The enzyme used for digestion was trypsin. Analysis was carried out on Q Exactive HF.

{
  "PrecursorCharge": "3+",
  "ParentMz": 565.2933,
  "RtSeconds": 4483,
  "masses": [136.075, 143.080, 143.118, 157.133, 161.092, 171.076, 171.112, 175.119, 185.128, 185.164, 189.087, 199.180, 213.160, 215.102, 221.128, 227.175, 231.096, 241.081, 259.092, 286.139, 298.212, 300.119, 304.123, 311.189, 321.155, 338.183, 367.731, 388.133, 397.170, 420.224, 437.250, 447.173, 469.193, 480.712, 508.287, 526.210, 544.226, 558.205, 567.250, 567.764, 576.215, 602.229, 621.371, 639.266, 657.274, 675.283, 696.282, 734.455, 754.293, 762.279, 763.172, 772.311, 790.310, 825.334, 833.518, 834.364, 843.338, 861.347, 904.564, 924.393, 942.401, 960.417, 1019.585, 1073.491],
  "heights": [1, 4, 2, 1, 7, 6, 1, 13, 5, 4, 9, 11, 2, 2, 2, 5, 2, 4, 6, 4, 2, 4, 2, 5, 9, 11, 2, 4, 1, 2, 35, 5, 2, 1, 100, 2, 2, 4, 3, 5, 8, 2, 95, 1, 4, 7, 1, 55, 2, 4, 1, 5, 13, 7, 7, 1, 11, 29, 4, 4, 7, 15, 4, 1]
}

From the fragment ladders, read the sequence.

The precursor appears at m/z 565.2933 with charge 3+; its neutral mass is 1692.858 Da.

The y series goes from the C-terminus, and its starting value is water plus a proton (19.018):
y1 175.119: +156.101 = R
y2 338.183: +163.064 = Y
y3 437.250: +99.067 = V
y4 508.287: +71.037 = A
y5 621.371: +113.084 = L/I
y6 734.455: +113.084 = L/I
y7 833.518: +99.063 = V
y8 904.564: +71.046 = A
y9 1019.585: +115.021 = D
Final y -> MH+: 674.28 = a gap, not read here

Series: b; read from: N-terminus; start: a proton (1.007):
b2 189.087: +188.080 = tentatively G + M, or S + T, order unknown
b4 447.173: +258.086 = possibly E + E
b5 576.215: +129.042 = E
b6 675.283: +99.068 = V
b7 790.310: +115.027 = D
b8 861.347: +71.037 = A
b9 960.417: +99.070 = V
b10 1073.491: +113.074 = L/I

These singly charged ions give only part of the sequence: [gap 188.080][gap 258.086]EVDAVLLAVYR. Each L may be isoleucine.

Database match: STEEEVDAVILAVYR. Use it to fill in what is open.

The gap of 188.080 is ST, calculated 188.080.
The gap of 258.086 is EE, calculated 258.085.
Whole peptide: calculated 1692.857 Da, measured 1692.858.

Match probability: 0.99
Marked peaks: 136.075 imm. Y; 143.118 AV-CO internal; 157.133 LA-CO internal; 161.092 a2; 171.076 b2-H2O; 171.112 AV internal; 175.119 y1; 185.128 LA internal; 185.164 VI-CO internal; 189.087 b2; 199.180 IL-CO internal; 213.160 VI internal; 215.102 VD internal; 227.175 IL internal; 231.096 TE internal; 241.081 EE-H2O internal; 259.092 EE internal; 286.139 VDA internal; 298.212 ILA internal; 300.119 b3-H2O; 311.189 y5++; 321.155 y2-NH3; 338.183 y2; 367.731 y6++; 388.133 EEE internal; 420.224 y3-NH3; 437.250 y3; 447.173 b4; 508.287 y4; 558.205 b5-H2O; 576.215 b5; 621.371 y5; 657.274 b6-H2O; 675.283 b6; 734.455 y6; 790.310 b7; 833.518 y7; 843.338 b8-H2O; 861.347 b8; 904.564 y8; 942.401 b9-H2O; 960.417 b9; 1019.585 y9; 1073.491 b10